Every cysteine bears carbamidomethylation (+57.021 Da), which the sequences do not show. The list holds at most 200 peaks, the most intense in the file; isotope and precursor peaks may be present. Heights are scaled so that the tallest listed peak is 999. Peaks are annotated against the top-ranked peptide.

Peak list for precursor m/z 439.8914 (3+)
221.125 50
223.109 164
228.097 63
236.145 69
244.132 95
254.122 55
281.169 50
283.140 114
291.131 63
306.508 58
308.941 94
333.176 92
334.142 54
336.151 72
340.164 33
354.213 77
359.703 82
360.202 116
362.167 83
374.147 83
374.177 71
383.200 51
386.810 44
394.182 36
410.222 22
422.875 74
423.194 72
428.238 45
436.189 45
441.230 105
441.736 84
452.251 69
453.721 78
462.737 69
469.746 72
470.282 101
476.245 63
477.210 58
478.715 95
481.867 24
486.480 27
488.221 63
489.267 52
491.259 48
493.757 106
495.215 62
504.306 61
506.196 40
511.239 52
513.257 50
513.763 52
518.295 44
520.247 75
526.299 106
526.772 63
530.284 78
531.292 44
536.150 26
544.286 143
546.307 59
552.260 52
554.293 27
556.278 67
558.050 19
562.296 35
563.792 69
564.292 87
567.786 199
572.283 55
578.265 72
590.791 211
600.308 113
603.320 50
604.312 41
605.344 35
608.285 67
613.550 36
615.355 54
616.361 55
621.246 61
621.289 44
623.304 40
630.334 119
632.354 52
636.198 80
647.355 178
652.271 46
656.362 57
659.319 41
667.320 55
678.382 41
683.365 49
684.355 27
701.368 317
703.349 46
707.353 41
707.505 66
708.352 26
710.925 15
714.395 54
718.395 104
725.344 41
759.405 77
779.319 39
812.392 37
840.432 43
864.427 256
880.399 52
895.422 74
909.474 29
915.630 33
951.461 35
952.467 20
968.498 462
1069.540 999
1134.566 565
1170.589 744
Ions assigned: 546.307 = y4, 647.355 = y5 +T, 718.395 = y6 +A, 359.703 = y6^2, 968.498 = y8 +SY, 1069.540 = y9 +T, 1170.589 = y10 +T, 572.283 = b10^2, 428.238 = y3-NH3, 630.334 = y5-NH3, 701.368 = y6-NH3, 864.427 = y7-NH3, 951.461 = y8-NH3, 476.245 = y8-NH3^2, 221.125 = a2, 952.467 = y8-NH3 M+1
Sequence: FTTSYATTNRR
Match confidence: 0.99
Molecular formula: C56H88N18O19 | Calculated mass: 1316.6473 Da | Precursor error: +3.8 ppm | Explained intensity: 34% | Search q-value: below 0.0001

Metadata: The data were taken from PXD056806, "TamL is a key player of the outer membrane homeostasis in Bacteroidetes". Sample origin: Flavobacterium johnsoniae. Recorded for this sample: medium: CYE medium. Peptides were generated by digestion with trypsin. The peptides were measured on timsTOF Pro.